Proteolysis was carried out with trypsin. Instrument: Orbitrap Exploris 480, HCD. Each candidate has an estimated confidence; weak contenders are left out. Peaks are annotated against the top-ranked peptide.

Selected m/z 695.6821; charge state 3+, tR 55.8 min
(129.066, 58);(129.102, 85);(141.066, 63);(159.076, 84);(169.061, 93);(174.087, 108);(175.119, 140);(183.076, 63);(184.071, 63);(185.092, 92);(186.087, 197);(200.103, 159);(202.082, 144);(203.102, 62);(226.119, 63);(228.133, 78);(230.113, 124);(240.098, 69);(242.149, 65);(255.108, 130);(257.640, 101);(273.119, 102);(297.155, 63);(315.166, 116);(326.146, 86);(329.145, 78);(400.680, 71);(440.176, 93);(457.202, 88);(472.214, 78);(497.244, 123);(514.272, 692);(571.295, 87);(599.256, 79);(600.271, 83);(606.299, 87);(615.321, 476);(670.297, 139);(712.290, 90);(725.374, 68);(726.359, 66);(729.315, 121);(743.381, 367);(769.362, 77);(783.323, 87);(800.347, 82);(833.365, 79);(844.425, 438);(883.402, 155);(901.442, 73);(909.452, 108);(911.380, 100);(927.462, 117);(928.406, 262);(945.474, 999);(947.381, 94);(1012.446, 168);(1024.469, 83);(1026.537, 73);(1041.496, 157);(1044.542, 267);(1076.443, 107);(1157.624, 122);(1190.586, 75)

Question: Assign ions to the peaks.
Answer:
mz,ion
175.12,y1 +R
514.27,y4 +PQN
257.64,y4++
615.32,y5 +T
743.38,y6 +Q
844.43,y7 +T
945.47,y8 +T
1044.54,y9 +V
1157.62,y10 +L
186.09,b2 +AN
273.12,b3 +S
472.21,b5 +AQ
600.27,b6 +Q
729.32,b7 +E
800.35,b8 +A
928.41,b9 +Q
1041.50,b10 +L
497.24,y4-NH3
725.37,y6-H2O
726.36,y6-NH3
927.46,y8-H2O
1026.54,y9-H2O
169.06,b2-NH3
255.11,b3-H2O
326.15,b4-H2O
712.29,b7-NH3
783.32,b8-NH3
911.38,b9-NH3
1024.47,b10-NH3
141.07,int(SA-H2O)
159.08,int(SA)
174.09,int(NS-CO)
184.07,int(NS-H2O)
185.09,int(TT-H2O)
200.10,int(AQ)
202.08,int(NS)
203.10,int(TT)
226.12,int(PQ)
230.11,int(TQ)
242.15,int(QL)
329.15,int(QEA)
457.20,int(AQQE)

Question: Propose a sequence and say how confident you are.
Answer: ANSAQQEAQLVTTQTPQNR, 0.99

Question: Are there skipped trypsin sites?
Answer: None present.

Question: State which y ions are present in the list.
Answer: y1, y4, y5, y6, y7, y8, y9 and y10.

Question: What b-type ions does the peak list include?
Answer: b2, b3, b5, b6, b7, b8, b9 and b10.

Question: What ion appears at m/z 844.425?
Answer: m/z 844.425 is y7: the last 7 residues (TQTPQNR), charge 1+.